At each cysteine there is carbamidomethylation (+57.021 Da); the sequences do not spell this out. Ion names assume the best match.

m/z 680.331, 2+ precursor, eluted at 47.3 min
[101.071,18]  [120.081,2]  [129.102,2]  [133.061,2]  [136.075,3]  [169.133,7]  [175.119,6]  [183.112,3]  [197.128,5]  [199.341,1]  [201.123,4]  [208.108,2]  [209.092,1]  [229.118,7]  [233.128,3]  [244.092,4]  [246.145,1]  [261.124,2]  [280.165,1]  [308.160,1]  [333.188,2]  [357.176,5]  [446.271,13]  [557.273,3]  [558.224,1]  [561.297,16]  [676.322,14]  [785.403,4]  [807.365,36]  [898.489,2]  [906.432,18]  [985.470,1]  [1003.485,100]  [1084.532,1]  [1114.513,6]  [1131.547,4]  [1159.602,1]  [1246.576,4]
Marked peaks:
175.119 → y1 +R
333.188 → y3 +SA
446.271 → y4 +L
561.297 → y5 +D
676.322 → y6 +D
807.365 → y7 +M
906.432 → y8 +V
1003.485 → y9 +P
1131.547 → y10 +Q
1246.576 → y11 +D
229.118 → b2 +ID
357.176 → b3 +Q
1114.513 → b10
985.470 → y9-H2O
557.273 → y10-H2O²⁺
201.123 → a2
169.133 → PV-CO internal
197.128 → PV internal
244.092 → DQ internal
558.224 → PVMDD internal
101.071 → imm. Q
Sequence: IDQPVMDDLSAR
Est. probability: 99%
Modified residues: none
Molecular formula: C56H94N16O21S
Intensity explained: 89%
Cleavages seen: 11 of 11
Residues whose order the peaks leave open: none

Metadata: Sample origin: Schistosoma mansoni. Experimental condition: material: esophageal fragment of adult worm; time: adult, 45 days after mouse infection. Protease for the digest: trypsin. Recorded on Q Exactive HF.